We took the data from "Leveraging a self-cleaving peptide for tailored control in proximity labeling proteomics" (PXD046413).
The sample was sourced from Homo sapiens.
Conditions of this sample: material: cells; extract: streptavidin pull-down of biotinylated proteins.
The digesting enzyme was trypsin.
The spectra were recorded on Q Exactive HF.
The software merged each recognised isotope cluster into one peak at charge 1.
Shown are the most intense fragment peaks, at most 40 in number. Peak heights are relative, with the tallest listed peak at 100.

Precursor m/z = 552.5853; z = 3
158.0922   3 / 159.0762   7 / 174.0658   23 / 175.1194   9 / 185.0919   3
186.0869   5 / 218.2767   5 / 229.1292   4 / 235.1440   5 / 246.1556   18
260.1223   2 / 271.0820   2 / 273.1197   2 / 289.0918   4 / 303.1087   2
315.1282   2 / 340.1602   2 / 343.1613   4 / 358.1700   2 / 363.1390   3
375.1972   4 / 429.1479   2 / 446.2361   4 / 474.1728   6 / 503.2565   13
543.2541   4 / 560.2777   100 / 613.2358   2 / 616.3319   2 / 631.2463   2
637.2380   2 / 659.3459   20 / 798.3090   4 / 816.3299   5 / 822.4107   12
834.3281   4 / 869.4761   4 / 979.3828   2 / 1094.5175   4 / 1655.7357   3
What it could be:
1. TGYNGIWSEWSEAR	75%
2. NLDKDMYGDDLEAR selected as M+1	10%
3. anything else	15%
Labelled peaks under the best match: y1-NH3 (158.0922) | b2 (159.0762) | y1 (175.1194) | y2-NH3 (229.1292) | y2 (246.1556) | y3-NH3 (358.1700) | y3 (375.1972) | precursor (1655.7357)